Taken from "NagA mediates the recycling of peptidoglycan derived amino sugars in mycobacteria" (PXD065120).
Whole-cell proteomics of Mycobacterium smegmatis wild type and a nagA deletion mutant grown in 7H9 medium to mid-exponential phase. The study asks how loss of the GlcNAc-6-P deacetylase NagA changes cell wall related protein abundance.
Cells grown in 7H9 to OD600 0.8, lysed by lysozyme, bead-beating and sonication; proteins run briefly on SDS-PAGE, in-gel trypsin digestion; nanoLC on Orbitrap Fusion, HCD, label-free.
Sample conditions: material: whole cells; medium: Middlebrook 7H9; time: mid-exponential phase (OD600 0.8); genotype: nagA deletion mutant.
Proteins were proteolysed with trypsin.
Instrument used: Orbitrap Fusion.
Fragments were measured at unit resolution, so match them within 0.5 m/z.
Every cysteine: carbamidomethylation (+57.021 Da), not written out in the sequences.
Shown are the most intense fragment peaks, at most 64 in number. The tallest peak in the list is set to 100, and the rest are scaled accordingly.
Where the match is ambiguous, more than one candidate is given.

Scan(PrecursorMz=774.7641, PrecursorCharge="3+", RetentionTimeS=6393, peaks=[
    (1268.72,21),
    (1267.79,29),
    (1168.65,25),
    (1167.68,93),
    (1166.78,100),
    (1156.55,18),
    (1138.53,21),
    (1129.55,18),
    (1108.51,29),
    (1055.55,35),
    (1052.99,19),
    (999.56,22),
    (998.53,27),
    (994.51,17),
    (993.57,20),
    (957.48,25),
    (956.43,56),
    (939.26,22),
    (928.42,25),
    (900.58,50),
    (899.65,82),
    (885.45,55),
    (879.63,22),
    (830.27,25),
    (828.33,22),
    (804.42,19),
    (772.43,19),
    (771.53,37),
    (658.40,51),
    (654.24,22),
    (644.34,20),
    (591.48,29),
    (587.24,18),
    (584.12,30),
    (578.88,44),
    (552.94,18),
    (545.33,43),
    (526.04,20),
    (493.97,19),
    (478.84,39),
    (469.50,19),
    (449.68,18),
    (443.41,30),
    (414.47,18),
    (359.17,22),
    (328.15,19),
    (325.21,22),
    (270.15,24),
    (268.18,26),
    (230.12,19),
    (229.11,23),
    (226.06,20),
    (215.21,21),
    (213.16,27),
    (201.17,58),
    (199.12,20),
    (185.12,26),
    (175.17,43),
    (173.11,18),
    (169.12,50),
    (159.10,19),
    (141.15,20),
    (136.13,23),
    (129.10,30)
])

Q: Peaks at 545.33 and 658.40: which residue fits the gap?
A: Gap of 113.07 observed, consistent with residue mass 113.08 for leucine or isoleucine (L/I).

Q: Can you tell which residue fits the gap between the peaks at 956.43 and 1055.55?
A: The distance between the peaks is 99.12, which fits the residue mass of valine (V), 99.07.

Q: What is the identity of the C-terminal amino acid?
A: Arginine, written R.

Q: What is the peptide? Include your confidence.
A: ERADDIGAGAVTPAVGALLSVLAR (near certain)

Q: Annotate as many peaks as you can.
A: 175.17 is y1, 229.11 is y2-NH3, 268.18 is b2-H2O, 359.17 is y3, 443.41 is b9 2+, 478.84 is b10 2+, 545.33 is y5, 578.88 is b12 2+, 584.12 is y12 2+, 587.24 is b5, 658.40 is y6, 771.53 is y7, 772.43 is y7 M+1, 828.33 is b8, 885.45 is b9, 899.65 is y9, 900.58 is y9 M+1, 928.42 is a10, 956.43 is b10, 957.48 is b10 M+1, 998.53 is y10, 1055.55 is b11, 1138.53 is b12-H2O, 1156.55 is b12, 1166.78 is y12, 1167.68 is y12 M+1, 1267.79 is y13, 1268.72 is y13 M+1

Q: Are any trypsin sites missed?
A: 1, after R2.

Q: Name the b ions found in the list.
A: b5, b8, b9, b10, b11 and b12.

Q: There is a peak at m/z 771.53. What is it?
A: m/z 771.53: y7, the last 7 residues (LLSVLAR), charge 1+.

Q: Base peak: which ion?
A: mz=1166.78; ion=y12; description=the last 12 residues (PAVGALLSVLAR), charge 1+